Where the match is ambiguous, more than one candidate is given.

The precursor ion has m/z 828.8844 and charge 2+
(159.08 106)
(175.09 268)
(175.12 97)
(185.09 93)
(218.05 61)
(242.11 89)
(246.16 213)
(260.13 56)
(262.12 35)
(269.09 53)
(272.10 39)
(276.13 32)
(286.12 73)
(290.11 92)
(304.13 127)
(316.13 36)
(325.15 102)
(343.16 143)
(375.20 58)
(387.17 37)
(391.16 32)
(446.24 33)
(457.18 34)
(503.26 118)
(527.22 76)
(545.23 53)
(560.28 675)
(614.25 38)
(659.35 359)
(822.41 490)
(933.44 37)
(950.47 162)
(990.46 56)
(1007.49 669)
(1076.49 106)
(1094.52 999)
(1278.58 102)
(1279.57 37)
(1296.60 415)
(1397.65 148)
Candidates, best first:
- WREMEEHRQAER (0.90)
Molecular formula: C68H105N25O22S | Monoisotopic mass: 1655.7587 Da | Intensity explained: 16% | Backbone bonds with an ion: 4 of 11 | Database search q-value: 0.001 | Organism: Homo sapiens
Peak annotations:
y1 175.12
y3 375.20
y4 503.26
y5 659.35
y10-18 1296.60

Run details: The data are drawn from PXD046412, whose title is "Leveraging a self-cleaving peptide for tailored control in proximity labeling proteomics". The sample was taken from Homo sapiens. The digesting enzyme was trypsin. The peptides were measured on Q Exactive HF. Peaks come from MaxQuant's processed lists, in which most multiply charged fragments are given as 1+.